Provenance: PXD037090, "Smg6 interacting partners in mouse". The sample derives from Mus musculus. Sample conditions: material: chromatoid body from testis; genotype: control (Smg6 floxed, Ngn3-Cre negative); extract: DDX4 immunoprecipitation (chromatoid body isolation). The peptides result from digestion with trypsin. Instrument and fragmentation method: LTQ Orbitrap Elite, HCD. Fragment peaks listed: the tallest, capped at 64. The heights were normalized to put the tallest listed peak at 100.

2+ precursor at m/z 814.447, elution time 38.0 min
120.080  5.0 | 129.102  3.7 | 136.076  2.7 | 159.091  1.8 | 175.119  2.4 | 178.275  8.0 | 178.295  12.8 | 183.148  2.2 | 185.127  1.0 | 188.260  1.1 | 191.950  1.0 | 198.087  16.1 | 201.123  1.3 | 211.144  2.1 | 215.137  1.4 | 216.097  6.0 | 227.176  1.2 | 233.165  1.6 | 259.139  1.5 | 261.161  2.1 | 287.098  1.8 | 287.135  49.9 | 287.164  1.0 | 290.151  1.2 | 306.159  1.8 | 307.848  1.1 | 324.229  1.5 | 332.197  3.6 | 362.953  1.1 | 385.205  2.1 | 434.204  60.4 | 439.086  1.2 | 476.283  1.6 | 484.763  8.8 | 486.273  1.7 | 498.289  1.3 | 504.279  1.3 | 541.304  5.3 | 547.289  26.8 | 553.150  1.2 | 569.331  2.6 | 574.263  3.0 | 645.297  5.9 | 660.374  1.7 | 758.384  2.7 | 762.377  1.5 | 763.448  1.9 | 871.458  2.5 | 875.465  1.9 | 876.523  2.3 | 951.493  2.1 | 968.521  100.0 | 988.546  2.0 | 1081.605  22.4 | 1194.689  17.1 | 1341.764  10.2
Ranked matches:
1. (+43.01)-TAAFLLPILAHMMR, probability 0.90
Formula: C74H122N20O17S2
Calculated mass: 1626.8738 Da
Intensity explained: 86%
Backbone bonds with an ion: 11 of 13
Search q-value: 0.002
From protein: ATP-dependent RNA helicase DDX4 (Ddx4, Q61496)
Residues: 312-325
Protein's organism: Mus musculus
Residues the ladder does not order: T1-A2, H11-M12
Peak labels:
mz,ion
120.080,Imm-F
175.119,y1
183.148,int LP-CO
185.127,int LA
198.087,b2-H2O
211.144,int LP
216.097,b2
227.176,int LL
233.165,int FL-CO
259.139,a3
261.161,int FL
287.135,b3
290.151,int AAF
306.159,y2
324.229,int LLP
332.197,int AFL
434.204,b4
484.763,y8++
541.304,y9++
547.289,b5
574.263,y4
645.297,y5
660.374,b6
758.384,y6
871.458,y7
951.493,y8-NH3
968.521,y8
1081.605,y9
1194.689,y10
1341.764,y11